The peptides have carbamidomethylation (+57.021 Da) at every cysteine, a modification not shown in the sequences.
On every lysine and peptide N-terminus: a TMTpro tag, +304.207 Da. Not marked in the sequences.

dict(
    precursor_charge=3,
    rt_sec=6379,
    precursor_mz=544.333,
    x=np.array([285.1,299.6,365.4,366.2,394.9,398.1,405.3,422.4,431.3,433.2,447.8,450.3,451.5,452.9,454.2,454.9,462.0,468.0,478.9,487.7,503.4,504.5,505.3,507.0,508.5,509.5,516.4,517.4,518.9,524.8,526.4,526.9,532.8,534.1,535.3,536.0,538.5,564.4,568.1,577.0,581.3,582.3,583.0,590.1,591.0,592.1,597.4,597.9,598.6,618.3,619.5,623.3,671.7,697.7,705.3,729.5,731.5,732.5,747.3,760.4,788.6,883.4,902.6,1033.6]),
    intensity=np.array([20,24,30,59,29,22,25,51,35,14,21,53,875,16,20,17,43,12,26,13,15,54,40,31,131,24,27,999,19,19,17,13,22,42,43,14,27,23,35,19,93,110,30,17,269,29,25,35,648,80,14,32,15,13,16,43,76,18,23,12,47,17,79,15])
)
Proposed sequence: SIIIGNMFK
Match probability: 99%
Could also be: none
Calculated monoisotopic mass: 1629.9773 Da; Explained intensity: 75%; Protein: Aryl-hydrocarbon-interacting protein-like 1 (Aipl1, Q924K1); Position in protein: 60-68; Taxon: Mus musculus
Fragment annotation: b7²⁺ = 517.4, y1 or b6²⁺ = 451.5, y2 = 598.6, b8²⁺ = 591.0, b7-H2O²⁺ = 508.5, b8-H2O²⁺ or b8-NH3²⁺ = 582.3, b3 = 618.3, b6 = 902.6, b4 = 731.5, b4²⁺ = 366.2, y4²⁺ = 422.4, b5 = 788.6, y3 = 729.5, y3²⁺ = 365.4, b5²⁺ = 394.9, b4 13C = 732.5, b7 = 1033.6, b3 13C = 619.5

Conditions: Sample: Mus musculus. Half retinas extracted in methanol:acetonitrile:water, protein pellets resolubilized, reduced, alkylated, trypsin digested, C18 cleaned, TMTpro 16-plex labelled with pooled carrier; nanoLC 180 min on Orbitrap Eclipse with FAIMS, SPS MS3 real-time search, positive mode. Proteolysis: trypsin. MS/MS on Orbitrap Eclipse, fragmentation by CID. MS2 resolution: low (0.5 m/z tolerance).